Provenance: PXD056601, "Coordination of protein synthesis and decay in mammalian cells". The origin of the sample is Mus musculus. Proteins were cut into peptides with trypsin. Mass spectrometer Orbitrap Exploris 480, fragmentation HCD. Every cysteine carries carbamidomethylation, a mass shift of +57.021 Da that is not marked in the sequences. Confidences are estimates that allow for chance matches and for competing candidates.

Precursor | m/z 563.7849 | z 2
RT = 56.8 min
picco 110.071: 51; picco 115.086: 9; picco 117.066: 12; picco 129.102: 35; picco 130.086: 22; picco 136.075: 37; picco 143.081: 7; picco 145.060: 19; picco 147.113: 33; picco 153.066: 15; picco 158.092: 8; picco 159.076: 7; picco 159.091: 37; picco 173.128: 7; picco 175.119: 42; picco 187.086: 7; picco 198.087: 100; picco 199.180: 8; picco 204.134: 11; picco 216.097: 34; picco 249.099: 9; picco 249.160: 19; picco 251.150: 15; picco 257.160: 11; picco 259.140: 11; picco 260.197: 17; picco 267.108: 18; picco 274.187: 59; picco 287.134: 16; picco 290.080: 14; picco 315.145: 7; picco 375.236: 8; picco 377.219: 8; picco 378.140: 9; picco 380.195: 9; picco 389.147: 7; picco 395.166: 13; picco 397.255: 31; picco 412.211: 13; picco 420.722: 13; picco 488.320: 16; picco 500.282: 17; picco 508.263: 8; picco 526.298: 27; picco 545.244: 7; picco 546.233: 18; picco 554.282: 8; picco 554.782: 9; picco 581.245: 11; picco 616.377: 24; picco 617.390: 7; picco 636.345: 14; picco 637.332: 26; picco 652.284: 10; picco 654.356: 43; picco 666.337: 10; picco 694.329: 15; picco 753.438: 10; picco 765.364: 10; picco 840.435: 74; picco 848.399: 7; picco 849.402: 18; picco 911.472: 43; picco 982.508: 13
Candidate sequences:
1. GSAAWQEHLK, probability 99%
Chemical formula: C50H75N15O15
Calculated mass: 1125.5567 Da
Explained intensity: 64%
Bond coverage: 8 of 9
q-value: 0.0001
Observed mass: 1125.555 Da
Marked peaks: imm. H (110.071), internal AA-CO (115.086), a2 (117.066), y1-H2O (129.102), y1-NH3 (130.086), internal AA (143.081), b2 (145.060), y1 (147.113), internal SA (159.076), imm. W (159.091), b3-H2O (198.087), b3 (216.097), internal EH-H2O (249.099), internal HL (251.150), a4 (259.140), y2 (260.197), internal EH (267.108), b4 (287.134), internal WQ (315.145), internal EHL (380.195), internal QEH (395.166), y3 (397.255), y6-NH3^2 (412.211), y6^2 (420.722), y4 (526.298), precursor-H2O^2 (554.782), internal WQEH (581.245), y5-H2O (636.345), y5-NH3 (637.332), y5 (654.356), y6 (840.435), y7 (911.472), y8 (982.508)